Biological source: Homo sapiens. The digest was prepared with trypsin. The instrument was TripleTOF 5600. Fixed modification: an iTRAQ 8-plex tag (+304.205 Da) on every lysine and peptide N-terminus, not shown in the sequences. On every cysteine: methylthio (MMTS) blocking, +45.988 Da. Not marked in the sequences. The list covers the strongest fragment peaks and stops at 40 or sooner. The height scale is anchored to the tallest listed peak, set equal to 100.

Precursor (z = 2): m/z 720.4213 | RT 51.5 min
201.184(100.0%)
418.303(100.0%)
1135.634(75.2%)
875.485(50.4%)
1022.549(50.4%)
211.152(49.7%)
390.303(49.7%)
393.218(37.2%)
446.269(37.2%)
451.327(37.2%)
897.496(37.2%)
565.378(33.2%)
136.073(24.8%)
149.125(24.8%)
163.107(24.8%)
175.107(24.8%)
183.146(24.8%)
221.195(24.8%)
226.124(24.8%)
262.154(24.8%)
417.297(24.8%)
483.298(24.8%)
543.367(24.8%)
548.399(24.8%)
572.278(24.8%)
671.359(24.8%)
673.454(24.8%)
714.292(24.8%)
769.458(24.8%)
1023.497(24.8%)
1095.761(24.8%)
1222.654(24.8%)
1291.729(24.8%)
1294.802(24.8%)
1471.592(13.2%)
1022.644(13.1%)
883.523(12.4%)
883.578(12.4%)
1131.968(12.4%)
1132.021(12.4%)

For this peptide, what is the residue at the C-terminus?
Residue: arginine (R).

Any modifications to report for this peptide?
No modification to report.

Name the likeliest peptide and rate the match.
LFGFQPLASR (confidence 0.98)

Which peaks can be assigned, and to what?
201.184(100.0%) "unknown"
418.303(100.0%) "b1"
1135.634(75.2%) "unknown"
875.485(50.4%) "y8"
1022.549(50.4%) "y9"
211.152(49.7%) "unknown"
390.303(49.7%) "a1"
393.218(37.2%) "unknown"
446.269(37.2%) "y4"
451.327(37.2%) "unknown"
897.496(37.2%) "b5"
565.378(33.2%) "b2"
136.073(24.8%) "unknown"
149.125(24.8%) "unknown"
163.107(24.8%) "unknown"
175.107(24.8%) "unknown"
183.146(24.8%) "unknown"
221.195(24.8%) "unknown"
226.124(24.8%) "unknown"
262.154(24.8%) "y2"
417.297(24.8%) "unknown"
483.298(24.8%) "unknown"
543.367(24.8%) "unknown"
548.399(24.8%) "unknown"
572.278(24.8%) "unknown"
671.359(24.8%) "unknown"
673.454(24.8%) "unknown"
714.292(24.8%) "unknown"
769.458(24.8%) "b4"
1023.497(24.8%) "unknown"
1095.761(24.8%) "unknown"
1222.654(24.8%) "unknown"
1291.729(24.8%) "unknown"
1294.802(24.8%) "unknown"
1471.592(13.2%) "unknown"
1022.644(13.1%) "unknown"
883.523(12.4%) "unknown"
883.578(12.4%) "unknown"
1131.968(12.4%) "unknown"
1132.021(12.4%) "unknown"

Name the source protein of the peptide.
4-hydroxyphenylpyruvate dioxygenase-like protein (HPDL, Q96IR7), residues 28 to 37.

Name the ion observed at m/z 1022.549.
That peak, m/z 1022.549, is y9: the last 9 residues (FGFQPLASR), charge 1+.

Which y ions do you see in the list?
y2, y4, y8 and y9.

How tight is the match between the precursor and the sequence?
The theoretical value, m/z 720.4192, yields a relative error of +2.9 ppm.